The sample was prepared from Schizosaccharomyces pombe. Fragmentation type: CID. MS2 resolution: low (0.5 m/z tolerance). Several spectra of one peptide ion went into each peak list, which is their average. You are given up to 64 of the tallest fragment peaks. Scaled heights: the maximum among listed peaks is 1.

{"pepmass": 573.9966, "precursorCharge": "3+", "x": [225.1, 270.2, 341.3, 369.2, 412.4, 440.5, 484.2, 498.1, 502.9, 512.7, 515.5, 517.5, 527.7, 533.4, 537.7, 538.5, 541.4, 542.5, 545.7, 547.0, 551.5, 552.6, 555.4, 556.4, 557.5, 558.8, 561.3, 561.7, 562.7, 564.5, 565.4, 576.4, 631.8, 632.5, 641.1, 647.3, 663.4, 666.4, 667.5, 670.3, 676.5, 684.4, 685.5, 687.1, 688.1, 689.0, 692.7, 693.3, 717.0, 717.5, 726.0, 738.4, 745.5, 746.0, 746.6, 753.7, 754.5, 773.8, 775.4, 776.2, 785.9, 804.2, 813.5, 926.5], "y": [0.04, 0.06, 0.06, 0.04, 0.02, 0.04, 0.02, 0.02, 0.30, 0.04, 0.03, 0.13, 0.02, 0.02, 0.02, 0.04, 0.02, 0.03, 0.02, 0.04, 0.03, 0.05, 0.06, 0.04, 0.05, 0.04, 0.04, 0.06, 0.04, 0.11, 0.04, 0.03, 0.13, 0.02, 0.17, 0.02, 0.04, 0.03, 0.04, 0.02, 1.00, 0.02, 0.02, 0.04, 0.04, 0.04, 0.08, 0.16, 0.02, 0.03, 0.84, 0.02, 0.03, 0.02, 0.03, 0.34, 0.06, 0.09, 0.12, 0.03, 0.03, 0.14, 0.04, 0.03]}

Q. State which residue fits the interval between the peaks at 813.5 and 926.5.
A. For a gap of 113.0, the match is leucine or isoleucine (L/I), with residue mass 113.1.

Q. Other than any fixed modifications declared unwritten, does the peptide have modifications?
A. Modifications to report: none.

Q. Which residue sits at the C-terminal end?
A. Arginine (R)

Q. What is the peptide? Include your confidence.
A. LGVVAEPQLTSIHSLR [near certain, 99%]

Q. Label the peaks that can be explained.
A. b4 (369.2); y14^3+ (517.5); y11-H2O^2+ (631.8); y11^2+ (641.1); b7 (666.4); y12^2+ (676.5); y13^2+ (726.0); b15^2+ (773.8); y14^2+ (775.4); y15^2+ (804.2); y7 (813.5); y8 (926.5)

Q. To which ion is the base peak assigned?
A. The peak at m/z 676.5 is y12^2+: the last 12 residues (AEPQLTSIHSLR), charge 2+.

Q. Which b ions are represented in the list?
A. b4, b7 and b15.

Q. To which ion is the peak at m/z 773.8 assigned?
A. mz=773.8; ion=b15^2+; description=the first 15 residues (LGVVAEPQLTSIHSL), charge 2+